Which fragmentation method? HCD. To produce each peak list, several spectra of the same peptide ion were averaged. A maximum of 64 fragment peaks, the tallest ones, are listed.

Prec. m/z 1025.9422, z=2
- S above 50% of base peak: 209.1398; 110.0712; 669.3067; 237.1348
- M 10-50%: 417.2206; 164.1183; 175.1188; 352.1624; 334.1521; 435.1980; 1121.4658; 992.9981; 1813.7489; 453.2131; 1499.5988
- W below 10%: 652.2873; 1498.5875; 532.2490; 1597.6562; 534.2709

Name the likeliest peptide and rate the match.
HVDTVC(hex)ISSYDHDNQR
Conf.: 99%

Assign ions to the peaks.
y1 175.1188 | y3 417.2206 | y4 532.2490 | y5 669.3067 | y9 1121.4658 | y11 1499.5988 | b2 237.1348 | b3 352.1624 | b4 453.2131 | y5-17 652.2873 | b3-18 334.1521 | b4-18 435.1980 | b5-18 534.2709 | a2 209.1398 | immonium H 110.0712